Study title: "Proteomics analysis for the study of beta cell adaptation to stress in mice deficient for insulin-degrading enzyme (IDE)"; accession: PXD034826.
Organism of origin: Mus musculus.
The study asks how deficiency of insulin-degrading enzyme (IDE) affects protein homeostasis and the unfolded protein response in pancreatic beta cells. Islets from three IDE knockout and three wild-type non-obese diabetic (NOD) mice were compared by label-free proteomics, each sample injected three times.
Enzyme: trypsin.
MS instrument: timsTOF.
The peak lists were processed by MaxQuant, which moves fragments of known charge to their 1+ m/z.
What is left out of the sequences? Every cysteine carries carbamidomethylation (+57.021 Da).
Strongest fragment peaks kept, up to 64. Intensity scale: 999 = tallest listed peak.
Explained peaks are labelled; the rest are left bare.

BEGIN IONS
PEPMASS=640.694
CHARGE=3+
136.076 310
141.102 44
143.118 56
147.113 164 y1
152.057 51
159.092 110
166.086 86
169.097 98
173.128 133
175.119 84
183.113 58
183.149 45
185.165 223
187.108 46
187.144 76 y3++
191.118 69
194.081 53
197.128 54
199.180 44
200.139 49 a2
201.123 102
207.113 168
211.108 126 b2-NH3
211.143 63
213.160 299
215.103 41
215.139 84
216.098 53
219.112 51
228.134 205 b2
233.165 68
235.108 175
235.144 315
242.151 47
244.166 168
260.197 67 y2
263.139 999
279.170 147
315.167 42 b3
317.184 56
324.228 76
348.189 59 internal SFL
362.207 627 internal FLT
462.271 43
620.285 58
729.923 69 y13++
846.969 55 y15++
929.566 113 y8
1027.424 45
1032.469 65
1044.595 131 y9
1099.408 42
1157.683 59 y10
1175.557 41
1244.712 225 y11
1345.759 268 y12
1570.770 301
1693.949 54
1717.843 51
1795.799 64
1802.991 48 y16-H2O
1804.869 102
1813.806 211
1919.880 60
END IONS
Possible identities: {"VQSFLTSLDGEKLELLK": "99%"}
Theoretical neutral mass: 1919.0615 Da
Cleavages seen: 11 of 16
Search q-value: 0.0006
Source protein: Protein Noxp20 (Fam114a1, Q9D281)
Taxon: Mus musculus
Measured neutral mass: 1919.060 Da
Order not shown by the fragments: V1-Q2, G10-E14